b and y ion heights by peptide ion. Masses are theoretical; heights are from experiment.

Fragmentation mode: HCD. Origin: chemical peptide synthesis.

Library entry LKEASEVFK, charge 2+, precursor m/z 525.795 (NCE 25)
(147.113,0.06) y1|(242.186,0.41) b2|(294.181,0.07) y2|(371.229,0.11) b3
(393.250,0.04) y3|(442.266,0.02) b4|(469.253,0.58) y8++|(522.292,0.02) y4
(609.324,0.07) y5|(658.341,0.02) b6|(680.361,0.20) y6|(757.409,0.03) b7
(809.404,1.00) y7|(904.477,0.04) b8|(937.499,0.03) y8

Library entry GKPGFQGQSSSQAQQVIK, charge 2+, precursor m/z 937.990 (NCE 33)
(147.113,0.11) y1|(186.124,0.11) b2|(260.197,0.15) y2|(359.265,0.08) y3
(487.266,0.01) b5|(487.324,0.09) y4|(615.382,0.02) y5|(686.420,0.07) y6
(694.831,0.04) b14++|(758.861,0.07) b15++|(800.405,0.02) b8|(808.395,0.02) b16++
(814.478,0.01) y7|(845.431,1.00) y16++|(887.437,0.02) b9|(901.510,0.07) y8
(974.469,0.02) b10|(988.542,0.10) y9|(1075.574,0.17) y10|(1189.560,0.03) b12
(1260.654,0.22) y12

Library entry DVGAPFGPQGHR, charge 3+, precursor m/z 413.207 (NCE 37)
(175.119,0.57) y1|(215.103,0.27) b2|(272.124,0.22) b3|(297.659,0.14) y5++
(312.178,0.06) y2|(326.170,0.11) y6++|(343.161,0.03) b4|(369.199,0.21) y3
(399.704,0.08) y7++|(448.230,0.15) y8++|(497.258,0.11) y4|(594.311,0.31) y5
(651.332,1.00) y6|(798.401,0.59) y7|(895.453,0.10) y8

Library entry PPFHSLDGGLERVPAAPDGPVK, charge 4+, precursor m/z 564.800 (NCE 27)
(147.113,0.15) y1|(240.124,0.03) b4++|(283.640,0.21) b5++|(306.671,0.42) y6++
(340.182,0.09) b6++|(342.181,0.06) b3|(397.695,0.36) b7++|(400.255,0.39) y4
(426.235,0.06) y9++|(436.223,0.06) b12+++|(454.717,0.06) b9++|(469.246,0.09) b13+++
(479.240,0.18) b4|(501.597,0.03) b14+++|(515.282,0.09) y5|(525.276,0.15) b15+++
(548.955,0.06) b16+++|(553.819,0.03) y11++|(564.309,0.55) y17+++|(566.272,0.15) b5
(612.335,0.48) y6|(618.341,0.24) y12++|(639.006,0.12) y19+++|(653.831,0.06) b12++
(674.883,0.12) y13++|(679.356,0.03) b6|(683.372,0.09) y7|(688.029,0.03) y20+++
(703.365,0.30) b13++|(720.380,0.48) y21+++|(731.904,0.67) y15++|(754.409,0.06) y8
(787.410,0.39) b15++|(789.418,1.00) y16++|(794.383,0.09) b7|(822.928,0.48) b16++
(845.960,0.09) y17++|(851.462,0.12) y9|(889.476,0.12) y18++|(908.426,0.06) b9
(957.479,0.09) b19++

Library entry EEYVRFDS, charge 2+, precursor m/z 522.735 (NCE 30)
(106.050,0.29) y1|(221.077,0.13) y2|(259.092,0.23) b2|(368.145,0.02) y3
(393.693,0.14) y6++|(422.156,0.02) b3|(524.246,1.00) y4|(623.315,0.60) y5
(677.325,0.03) b5|(786.378,0.86) y6|(824.394,0.01) b6|(915.421,0.05) y7
(939.421,0.03) b7

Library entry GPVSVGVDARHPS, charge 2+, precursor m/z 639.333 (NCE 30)
(106.050,0.01) y1|(155.081,0.34) b2|(203.103,0.40) y2|(254.150,0.19) b3
(340.162,0.04) y3|(341.182,0.15) b4|(419.712,0.03) y8++|(440.250,0.08) b5
(469.246,0.18) y9++|(469.756,0.04) b10++|(496.263,0.04) y4|(497.272,0.03) b6
(512.762,0.28) y10++|(538.286,0.12) b11++|(562.296,0.03) y11++|(567.300,0.31) y5
(586.812,0.06) b12++|(610.823,0.07) y12++|(682.327,0.25) y6|(711.367,0.04) b8
(781.395,0.11) y7|(782.404,0.04) b9|(838.417,1.00) y8|(937.485,0.28) y9
(938.505,0.16) b10|(1024.517,0.50) y10|(1075.564,0.24) b11|(1123.585,0.10) y11